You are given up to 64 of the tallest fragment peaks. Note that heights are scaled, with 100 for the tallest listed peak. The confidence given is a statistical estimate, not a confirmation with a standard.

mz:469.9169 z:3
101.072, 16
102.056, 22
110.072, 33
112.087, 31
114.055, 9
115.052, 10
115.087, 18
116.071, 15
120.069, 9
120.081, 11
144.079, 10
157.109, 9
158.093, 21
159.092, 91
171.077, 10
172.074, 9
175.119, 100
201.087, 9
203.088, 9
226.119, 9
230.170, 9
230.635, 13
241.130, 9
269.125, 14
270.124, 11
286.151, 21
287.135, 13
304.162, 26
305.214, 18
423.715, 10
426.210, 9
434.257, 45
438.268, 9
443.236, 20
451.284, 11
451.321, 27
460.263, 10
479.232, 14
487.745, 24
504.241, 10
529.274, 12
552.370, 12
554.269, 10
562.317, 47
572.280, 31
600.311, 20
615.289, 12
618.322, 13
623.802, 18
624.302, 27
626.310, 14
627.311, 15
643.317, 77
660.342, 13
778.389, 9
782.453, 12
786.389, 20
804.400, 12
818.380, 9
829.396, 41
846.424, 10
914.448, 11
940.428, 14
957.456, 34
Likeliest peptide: [+304.2071]-EQWAERER (confident, 99%)
PTMs: a TMTpro tag on the N-terminus | Chemical formula: C54[13C]7H95N17[15N]2O19 | Theoretical neutral mass: 1406.7227 Da | Precursor error: +4.4 ppm | Matched intensity: 61% | Bond coverage: 6 of 7
Fragment matches: Imm-Q 101.07 | Imm-E 102.06 | Imm-R-NH3 112.09 | y(1)-H2O+ 157.11 | y(1)-NH3+ 158.09 | Imm-W 159.09 | y(1)+ 175.12 | AE internal 201.09 | y(3)++ 230.64 | y(2)-H2O+ 286.15 | y(2)-NH3+ 287.14 | y(2)+ 304.16 | cleaved tag 305.21 | y(6)++ 423.72 | b(1)+ 434.26 | y(3)-NH3+ 443.24 | y(3)+ 460.26 | y(7)-NH3++ 479.23 | y(7)++ 487.75 | b(2)+ 562.32 | y(4)-NH3+ 572.28 | y(5)-NH3+ 643.32 | y(5)+ 660.34 | y(6)-NH3+ 829.40 | y(6)+ 846.42 | y(7)-NH3+ 957.46

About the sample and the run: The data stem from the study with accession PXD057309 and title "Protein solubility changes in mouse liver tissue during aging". This one is from Mus musculus. Experimental condition: run type: fraction series; material: liver; fraction: 15. The sample was digested using trypsin. Instrument and fragmentation method: Orbitrap Exploris 480, HCD.